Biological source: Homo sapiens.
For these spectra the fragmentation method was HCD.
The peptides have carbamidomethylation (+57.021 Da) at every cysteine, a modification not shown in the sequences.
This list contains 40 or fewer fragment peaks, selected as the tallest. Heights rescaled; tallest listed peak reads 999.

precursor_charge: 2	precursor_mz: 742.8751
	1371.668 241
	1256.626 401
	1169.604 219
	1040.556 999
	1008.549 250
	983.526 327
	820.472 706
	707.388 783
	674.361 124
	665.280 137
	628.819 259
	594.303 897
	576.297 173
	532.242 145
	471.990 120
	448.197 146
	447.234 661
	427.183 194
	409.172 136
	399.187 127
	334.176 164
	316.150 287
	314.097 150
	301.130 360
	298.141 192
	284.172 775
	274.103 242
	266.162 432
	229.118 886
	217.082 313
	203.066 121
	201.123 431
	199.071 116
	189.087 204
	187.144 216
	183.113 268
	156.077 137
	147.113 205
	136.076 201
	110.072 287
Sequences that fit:
* LDSEGYLLFYHK | 0.99
Modifications: none
Share of listed intensity explained: 87%
Bond coverage: 11 of 11
Fragment assignments: 147.113 y1; 284.172 y2; 447.234 y3; 594.303 y4; 707.388 y5; 820.472 y6; 983.526 y7; 1040.556 y8; 1169.604 y9; 1256.626 y10; 628.819 y10++; 1371.668 y11; 229.118 b2; 316.150 b3; 665.280 b6; 266.162 y2-H2O; 576.297 y9-H2O++; 298.141 b3-H2O; 427.183 b4-H2O; 201.123 a2; 189.087 int SE-CO; 199.071 int SE-H2O; 203.066 int DS; 217.082 int SE; 274.103 int SEG; 301.130 int YH; 334.176 int GYL; 448.197 int FYH; 110.072 immonium H; 136.076 immonium Y